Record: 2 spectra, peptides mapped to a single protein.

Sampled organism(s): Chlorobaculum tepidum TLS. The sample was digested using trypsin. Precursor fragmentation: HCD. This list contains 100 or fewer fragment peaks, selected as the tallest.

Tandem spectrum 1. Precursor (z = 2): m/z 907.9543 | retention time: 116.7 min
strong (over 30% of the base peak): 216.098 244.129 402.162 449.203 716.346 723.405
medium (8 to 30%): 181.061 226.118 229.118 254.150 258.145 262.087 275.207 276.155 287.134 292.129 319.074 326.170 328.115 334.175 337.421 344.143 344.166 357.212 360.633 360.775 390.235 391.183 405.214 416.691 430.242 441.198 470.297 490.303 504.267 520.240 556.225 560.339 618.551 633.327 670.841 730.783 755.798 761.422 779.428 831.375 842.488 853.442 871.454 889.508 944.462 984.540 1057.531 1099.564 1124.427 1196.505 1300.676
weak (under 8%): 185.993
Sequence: SQADIDKLIDPDIDEK (prob. 99%)
Fragment ions:
| m/z | ion |
|---|---|
| 216.098 | b2 |
| 229.118 | internal DI |
| 244.129 | internal DK |
| 258.145 | y2-H2O |
| 276.155 | y2 |
| 287.134 | b3 |
| 326.170 | internal IDP |
| 328.115 | internal DPD |
| 344.143 | internal DID |
| 357.212 | internal IDK |
| 391.183 | y3 |
| 402.162 | b4 |
| 441.198 | internal IDPD |
| 470.297 | internal IDKL |
| 504.267 | y4 |
| 716.346 | y6 |
| 831.375 | y7 |
| 853.442 | b8-H2O |
| 871.454 | b8 |
| 944.462 | y8 |
| 984.540 | b9 |
| 1057.531 | y9 |
| 1099.564 | b10 |
| 1300.676 | y11 |

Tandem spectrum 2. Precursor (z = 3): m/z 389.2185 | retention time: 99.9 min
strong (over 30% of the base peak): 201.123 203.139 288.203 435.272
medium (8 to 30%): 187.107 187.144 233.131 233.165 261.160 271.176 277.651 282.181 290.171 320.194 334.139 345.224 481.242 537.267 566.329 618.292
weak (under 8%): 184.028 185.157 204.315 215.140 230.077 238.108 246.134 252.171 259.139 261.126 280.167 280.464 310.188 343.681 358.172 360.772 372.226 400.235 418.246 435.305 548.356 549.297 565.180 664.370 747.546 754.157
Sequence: M[Oxidation]LKNDLFIR (prob. 99%)
Fragment ions:
| m/z | ion |
|---|---|
| 233.131 | a2 |
| 261.126 | b2 |
| 271.176 | y2-NH3 |
| 288.203 | y2 |
| 358.172 | internal KND |
| 418.246 | y3-NH3 |
| 435.272 | y3 |
| 548.356 | y4 |
| 618.292 | b5 |

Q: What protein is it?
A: Uroporphyrinogen decarboxylase (hemE, Q8KAW2).

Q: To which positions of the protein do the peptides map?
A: MLKNDLFIR (1-9), SQADIDKLIDPDIDEK (102-117).

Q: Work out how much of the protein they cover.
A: They cover 7% of the protein, 25 of its 351 residues.